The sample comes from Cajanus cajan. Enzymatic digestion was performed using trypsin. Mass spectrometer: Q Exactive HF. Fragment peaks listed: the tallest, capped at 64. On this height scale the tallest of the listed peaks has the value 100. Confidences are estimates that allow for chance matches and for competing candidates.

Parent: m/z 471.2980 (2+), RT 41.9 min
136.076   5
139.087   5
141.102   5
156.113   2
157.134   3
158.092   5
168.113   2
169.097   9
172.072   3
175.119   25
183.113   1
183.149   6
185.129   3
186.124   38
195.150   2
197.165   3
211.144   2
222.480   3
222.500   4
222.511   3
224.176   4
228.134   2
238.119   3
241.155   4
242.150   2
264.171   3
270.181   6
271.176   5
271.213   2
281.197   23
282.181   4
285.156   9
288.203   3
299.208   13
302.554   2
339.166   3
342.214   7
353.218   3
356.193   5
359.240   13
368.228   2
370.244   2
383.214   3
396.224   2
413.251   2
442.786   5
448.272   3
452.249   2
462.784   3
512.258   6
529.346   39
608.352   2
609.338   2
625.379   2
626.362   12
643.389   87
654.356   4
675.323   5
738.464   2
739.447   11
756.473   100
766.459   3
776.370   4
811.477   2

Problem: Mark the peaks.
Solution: [(175.119, "y1 +R"), (288.203, "y2 +L"), (359.240, "y3 +A"), (529.346, "y5 +GI"), (643.389, "y6 +N"), (756.473, "y7 +L"), (442.786, "y8²⁺ +K"), (186.124, "b2 +GK"), (299.208, "b3 +L"), (413.251, "b4 +N"), (158.092, "y1-NH3"), (271.176, "y2-NH3"), (342.214, "y3-NH3"), (626.362, "y6-NH3"), (739.447, "y7-NH3"), (168.113, "b2-H2O"), (169.097, "b2-NH3"), (281.197, "b3-H2O"), (282.181, "b3-NH3"), (396.224, "b4-NH3"), (271.213, "a3"), (462.784, "precursor-NH3²⁺"), (157.134, "int(IA-CO)"), (172.072, "int(NG)"), (185.129, "int(IA)"), (228.134, "int(LN)"), (242.150, "int(GIA)"), (285.156, "int(LNG)"), (356.193, "int(NGIA)")]

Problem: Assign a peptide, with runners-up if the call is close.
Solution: {"GKLNGIALR": "99%"}

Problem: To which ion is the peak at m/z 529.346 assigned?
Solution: The peak at m/z 529.346 is assigned to y5, which represents the last 5 residues (GIALR), charge 1+.

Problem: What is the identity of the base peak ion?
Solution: Ion y7 is the peak at m/z 756.473: the last 7 residues (LNGIALR), charge 1+.

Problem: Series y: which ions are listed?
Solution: y1, y2, y3, y5, y6, y7 and y8.